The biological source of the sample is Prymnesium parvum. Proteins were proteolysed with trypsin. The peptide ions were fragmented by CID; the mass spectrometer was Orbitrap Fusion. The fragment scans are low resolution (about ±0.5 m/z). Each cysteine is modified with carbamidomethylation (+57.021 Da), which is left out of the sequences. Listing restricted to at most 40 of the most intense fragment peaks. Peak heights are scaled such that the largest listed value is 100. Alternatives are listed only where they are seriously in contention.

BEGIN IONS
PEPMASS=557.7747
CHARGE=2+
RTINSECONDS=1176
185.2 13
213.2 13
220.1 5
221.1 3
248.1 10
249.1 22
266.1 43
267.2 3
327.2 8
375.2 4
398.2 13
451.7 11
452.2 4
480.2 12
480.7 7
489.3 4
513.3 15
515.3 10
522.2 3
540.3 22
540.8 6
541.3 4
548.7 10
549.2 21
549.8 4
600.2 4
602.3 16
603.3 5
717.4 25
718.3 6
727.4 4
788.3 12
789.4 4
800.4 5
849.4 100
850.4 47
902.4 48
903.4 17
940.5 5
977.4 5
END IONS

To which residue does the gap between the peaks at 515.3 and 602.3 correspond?
Delta = 87.0; match: serine (S) (residue mass 87.0).

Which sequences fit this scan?
1) IVNADSPNER (prob. 99%)

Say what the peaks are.
515.3 -> y4, 602.3 -> y5, 717.4 -> y6, 788.3 -> y7, 902.4 -> y8, 451.7 -> y8(2+), 213.2 -> b2, 327.2 -> b3, 398.2 -> b4, 513.3 -> b5, 600.2 -> b6, 940.5 -> b9, 185.2 -> a2, 548.7 -> precursor-H2O(2+), 603.3 -> y5 iso1, 718.3 -> y6 iso1, 789.4 -> y7 iso1, 903.4 -> y8 iso1

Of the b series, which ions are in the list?
b2, b3, b4, b5, b6 and b9.

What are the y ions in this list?
y4, y5, y6, y7 and y8.

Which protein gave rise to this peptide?
Cation-transporting ATPase (AB1Y20_000527, A0AB34KAP0), residues 640 to 649.

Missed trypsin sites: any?
Zero.